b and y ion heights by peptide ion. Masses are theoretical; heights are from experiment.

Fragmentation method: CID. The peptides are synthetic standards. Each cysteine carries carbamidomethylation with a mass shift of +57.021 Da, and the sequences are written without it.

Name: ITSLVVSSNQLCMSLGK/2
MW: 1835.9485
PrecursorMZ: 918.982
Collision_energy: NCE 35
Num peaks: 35
302.171 2 b3
317.218 4 y3
404.250 11 y4
415.255 4 b4
468.736 2 y8^2
514.324 11 b5
525.757 1 y9^2
535.291 15 y5
569.273 2 y10^2
613.392 19 b6
662.323 3 y12^2
695.321 35 y6
700.424 8 b7
711.858 2 y13^2
768.400 4 y14^2
787.456 6 b8
808.406 19 y7
811.916 14 y15^2
862.440 4 y16^2
901.499 35 b9
936.464 12 y8
1029.557 15 b10
1050.507 25 y9
1137.539 37 y10
1142.642 16 b11
1224.571 100 y11
1302.672 9 b12
1323.640 76 y12
1422.708 12 y13
1433.713 14 b13
1520.745 7 b14
1535.792 3 y14
1622.824 1 y15
1633.829 15 b15
1690.850 5 b16

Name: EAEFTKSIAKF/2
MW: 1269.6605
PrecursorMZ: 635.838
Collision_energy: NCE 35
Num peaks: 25
201.087 10 b2
294.181 53 y2
330.130 20 b3
347.218 1 y6^2
365.218 30 y3
397.742 5 y7^2
453.732 6 b8^2
471.276 30 y8^2
477.198 6 b4
478.302 12 y4
489.251 6 b9^2
535.798 58 y9^2
553.298 100 b10^2
565.334 51 y5
571.316 44 y10^2
578.246 15 b5
693.429 45 y6
706.341 9 b6
793.373 7 b7
794.477 70 y7
906.457 33 b8
941.545 90 y8
977.494 74 b9
1070.588 19 y9
1105.589 12 b10

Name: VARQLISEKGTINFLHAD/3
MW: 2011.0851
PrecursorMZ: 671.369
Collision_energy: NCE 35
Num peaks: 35
205.082 2 y2
327.214 11 b3
341.224 2 b6^2
342.141 30 y3
384.740 5 b7^2
415.214 2 y7^2
455.272 11 b4
494.248 2 y9^2
513.309 16 b9^2
541.819 18 b10^2
558.296 25 y10^2
568.357 25 b5
592.343 14 b11^2
602.293 18 y5
622.817 20 y11^2
648.885 34 b12^2
681.441 73 b6
705.907 16 b13^2
716.336 27 y6
722.875 7 y13^2
768.473 23 b7
779.441 32 b14^2
829.420 25 y7
835.983 100 b15^2
843.446 11 y15^2
897.515 64 b8
904.513 39 b16^2
921.497 5 y16^2
930.468 11 y8
940.031 7 b17^2
957.016 7 y17^2
987.489 55 y9
1025.610 14 b9
1082.632 2 b10
1115.584 7 y10

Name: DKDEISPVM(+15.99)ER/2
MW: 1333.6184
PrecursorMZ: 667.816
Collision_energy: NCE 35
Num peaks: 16
244.129 6 b2
324.163 2 y5^2
359.156 11 b3
451.197 5 y3
488.199 9 b4
601.283 36 b5
610.303 28 y10^2
647.318 50 y5
688.315 12 b6
734.350 100 y6
847.434 32 y7
884.436 3 b8
976.477 20 y8
1031.471 1 b9
1091.504 30 y9
1160.514 4 b10

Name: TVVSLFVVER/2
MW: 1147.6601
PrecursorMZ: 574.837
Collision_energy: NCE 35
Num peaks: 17
175.119 2 y1
201.123 25 b2
300.192 13 b3
304.162 15 y2
387.224 4 b4
403.230 23 y3
474.779 24 y8^2
500.308 20 b5
502.298 25 y4
647.376 10 b6
649.367 74 y5
746.445 10 b7
762.451 14 y6
845.513 7 b8
849.483 46 y7
948.551 100 y8
974.556 4 b9

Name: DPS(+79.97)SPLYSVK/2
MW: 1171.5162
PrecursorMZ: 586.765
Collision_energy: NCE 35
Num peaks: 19
213.087 19 b2
246.181 6 y2
333.213 29 y3
353.710 15 y6^2
380.085 4 b3
397.226 3 y7^2
467.117 7 b4
480.726 10 y8^2
496.277 16 y4
529.252 100 y9^2
564.170 18 b5
609.361 5 y5
677.254 4 b6
706.413 52 y6
793.445 19 y7
840.318 7 b7
927.350 2 b8
960.444 8 y8
1026.418 3 b9

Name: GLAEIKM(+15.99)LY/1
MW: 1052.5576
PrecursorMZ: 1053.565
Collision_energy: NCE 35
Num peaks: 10
371.193 7 b4
442.201 4 y3
484.277 22 b5
570.296 21 y4
612.372 9 b6
683.380 16 y5
759.407 31 b7
812.422 5 y6
872.491 100 b8
883.459 8 y7

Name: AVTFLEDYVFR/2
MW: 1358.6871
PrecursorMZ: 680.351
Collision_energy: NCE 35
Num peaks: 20
272.160 8 b3
322.187 32 y2
419.229 5 b4
421.256 22 y3
471.240 2 y7^2
532.313 26 b5
544.774 6 y8^2
584.319 21 y4
595.298 100 y9^2
644.832 7 y10^2
661.356 19 b6
699.346 41 y5
776.383 11 b7
828.389 85 y6
939.446 16 b8
941.473 52 y7
1038.514 25 b9
1088.541 27 y8
1185.583 9 b10
1189.589 26 y9

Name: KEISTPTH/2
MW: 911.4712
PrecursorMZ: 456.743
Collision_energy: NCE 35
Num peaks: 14
156.077 41 y1
257.124 4 y2
258.145 8 b2
328.684 1 b6^2
354.177 54 y3
371.229 22 b3
379.208 15 b7^2
392.695 1 y7^2
542.257 43 y5
559.309 17 b5
655.341 76 y6
656.361 23 b6
757.409 47 b7
784.384 100 y7

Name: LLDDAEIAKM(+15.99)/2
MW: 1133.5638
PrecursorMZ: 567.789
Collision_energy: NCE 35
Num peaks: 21
166.053 8 y1
227.175 21 b2
294.148 21 y2
342.202 9 b3
365.185 32 y3
397.192 1 y7^2
454.705 3 y8^2
457.229 11 b4
478.269 28 y4
485.266 3 b9^2
511.247 19 y9^2
528.266 11 b5
607.312 24 y5
657.309 17 b6
678.349 16 y6
770.393 20 b7
793.376 16 y7
841.430 22 b8
908.403 100 y8
969.525 27 b9
1021.487 5 y9